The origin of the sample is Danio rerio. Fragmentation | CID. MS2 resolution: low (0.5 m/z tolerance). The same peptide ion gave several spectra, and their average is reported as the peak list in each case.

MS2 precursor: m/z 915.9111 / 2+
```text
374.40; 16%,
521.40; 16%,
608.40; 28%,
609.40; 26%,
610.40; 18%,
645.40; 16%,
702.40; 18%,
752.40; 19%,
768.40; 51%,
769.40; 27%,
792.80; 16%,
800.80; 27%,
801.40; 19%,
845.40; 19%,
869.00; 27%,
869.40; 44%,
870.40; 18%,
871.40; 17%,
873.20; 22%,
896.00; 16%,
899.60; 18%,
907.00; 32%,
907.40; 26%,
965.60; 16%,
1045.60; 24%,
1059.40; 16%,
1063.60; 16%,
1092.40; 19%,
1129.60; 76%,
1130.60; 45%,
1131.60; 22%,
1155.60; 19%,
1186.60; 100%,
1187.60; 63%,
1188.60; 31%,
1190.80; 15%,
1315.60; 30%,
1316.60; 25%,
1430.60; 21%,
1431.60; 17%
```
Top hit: VMVADEGPYTC(cam)SFQAR
Confidence: almost certain, 99%
PTMs: carbamidomethylation on C11; Molecular formula: C78H119N21O26S2; Calculated monoisotopic mass: 1829.8077 Da; Explained intensity: 65%; Stretches of unproven order: V1-M2, V3-A4, P8-Y9, Q14-R16
Marked peaks: 374.40: y3, 521.40: y4, 608.40: y5, 768.40: y6, 869.40: y7, 1129.60: y9, 1186.60: y10, 1315.60: y11, 1430.60: y12, 800.80: y14^2+, 645.40: b6, 702.40: b7, 1063.60: b10, 1045.60: b10-H2O, 907.00: prec-H2O^2+, 769.40: y6 13C, 870.40: y7 13C, 1130.60: y9 13C, 1187.60: y10 13C, 1316.60: y11 13C, 1431.60: y12 13C